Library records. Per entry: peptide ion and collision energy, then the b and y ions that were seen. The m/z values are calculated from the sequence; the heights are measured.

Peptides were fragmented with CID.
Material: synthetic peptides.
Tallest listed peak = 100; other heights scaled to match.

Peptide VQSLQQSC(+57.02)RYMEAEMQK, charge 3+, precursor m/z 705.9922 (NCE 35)
228.134 4 b2, 406.212 1 y3, 535.254 2 y4,
593.273 2 y9++, 606.292 3 y5, 625.801 2 b10++,
673.289 6 y10++, 684.367 2 b6, 691.321 2 b11++,
716.805 5 y11++, 735.334 4 y6, 755.842 1 b12++,
780.834 6 y12++, 844.863 10 y13++, 855.882 2 b14++,
866.375 2 y7, 901.405 13 y14++, 944.921 100 y15++,
985.432 2 b16++, 1008.950 3 y16++

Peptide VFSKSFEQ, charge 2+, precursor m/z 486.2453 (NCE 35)
147.076 3 y1, 247.144 28 b2, 276.119 2 y2,
334.176 3 b3, 363.177 2 y6++, 413.211 9 b7++,
423.187 1 y3, 436.711 16 y7++, 462.271 5 b4,
510.219 2 y4, 549.303 1 b5, 638.314 5 y5,
696.372 4 b6, 725.346 100 y6, 825.414 15 b7,
872.415 7 y7

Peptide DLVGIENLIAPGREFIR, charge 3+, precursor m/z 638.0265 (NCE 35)
229.118 8 b2, 328.187 8 b3, 385.208 3 b4,
437.748 18 y7++, 473.267 14 y8++, 498.292 5 b5,
529.809 3 y9++, 707.894 17 y12++, 764.436 9 y13++,
792.946 100 y14++, 842.481 42 y15++, 854.462 1 b8,
967.546 4 b9, 1038.583 3 b10

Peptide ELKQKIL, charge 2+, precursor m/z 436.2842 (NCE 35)
132.102 7 y1, 243.134 7 b2, 245.186 24 y2,
250.147 2 b4++, 314.195 3 b5++, 315.221 12 y5++,
371.229 64 b3, 371.763 100 y6++, 373.281 12 y3,
499.287 7 b4, 501.340 14 y4, 627.382 24 b5,
629.434 24 y5, 740.466 12 b6, 742.519 5 y6